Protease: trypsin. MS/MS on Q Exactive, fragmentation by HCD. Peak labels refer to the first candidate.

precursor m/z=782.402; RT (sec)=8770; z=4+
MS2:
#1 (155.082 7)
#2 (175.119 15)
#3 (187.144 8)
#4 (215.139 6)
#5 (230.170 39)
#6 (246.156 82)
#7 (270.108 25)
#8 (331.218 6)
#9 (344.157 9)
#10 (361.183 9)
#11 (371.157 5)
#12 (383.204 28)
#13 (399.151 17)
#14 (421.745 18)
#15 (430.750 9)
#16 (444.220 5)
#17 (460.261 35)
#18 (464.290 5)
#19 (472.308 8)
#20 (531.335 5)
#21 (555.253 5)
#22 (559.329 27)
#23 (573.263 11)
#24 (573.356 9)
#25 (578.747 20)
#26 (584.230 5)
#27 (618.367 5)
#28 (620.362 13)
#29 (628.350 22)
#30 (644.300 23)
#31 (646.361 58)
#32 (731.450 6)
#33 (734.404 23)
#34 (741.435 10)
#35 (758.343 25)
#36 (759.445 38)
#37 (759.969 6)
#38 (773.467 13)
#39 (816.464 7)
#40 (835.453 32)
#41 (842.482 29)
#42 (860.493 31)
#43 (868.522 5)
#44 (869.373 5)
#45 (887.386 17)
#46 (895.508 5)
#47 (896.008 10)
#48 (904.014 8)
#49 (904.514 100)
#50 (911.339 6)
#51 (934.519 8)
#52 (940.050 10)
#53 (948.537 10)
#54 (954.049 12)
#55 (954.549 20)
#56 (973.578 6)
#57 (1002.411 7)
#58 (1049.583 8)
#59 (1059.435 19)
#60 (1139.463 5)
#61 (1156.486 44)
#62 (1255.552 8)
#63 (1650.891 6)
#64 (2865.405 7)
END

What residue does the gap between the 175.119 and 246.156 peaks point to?
The gap comes to 71.037. The residue that fits is alanine (A), residue mass 71.037.

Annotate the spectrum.
155.08 internal-PG, 175.12 y1, 187.14 internal-LT-CO, 215.14 internal-LT, 230.17 intact tag, 246.16 y2, 270.11 internal-PGD, 331.22 b1, 344.16 y3-NH3, 361.18 y3, 399.15 internal-PGDE, 444.22 y4-CH4SO, 460.26 b2, 472.31 internal-NK[TMT6plex], 531.34 a3, 559.33 b3, 573.26 y5-CH4SO, 573.36 internal-TNK[TMT6plex], 584.23 internal-PGDENA, 618.37 a4, 620.36 internal-K[TMT6plex]FD, 628.35 b4-H2O, 644.30 y6-CH4SO, 646.36 b4, 731.45 a5, 734.40 internal-NK[TMT6plex]FD, 741.44 b5-H2O, 758.34 y7-CH4SO, 759.45 b5, 773.47 b10(2+), 842.48 b6-H2O, 860.49 b6, 887.39 y8-CH4SO, 895.51 b12-H2O(2+), 896.01 b12-NH3(2+), 904.51 b12(2+), 954.05 b13(2+), 954.55 b13(2+) M+1, 973.58 b7, 1002.41 y9-CH4SO, 1059.44 y10-CH4SO, 1156.49 y11-CH4SO, 1255.55 y12-CH4SO

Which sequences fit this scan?
* [TMT6plex]-TEVSLTLTNK[TMT6plex]FDVPGDENAEM[Oxidation]DAR (high, 90%)

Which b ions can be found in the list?
b1, b2, b3, b4, b5, b6, b7, b10, b12 and b13.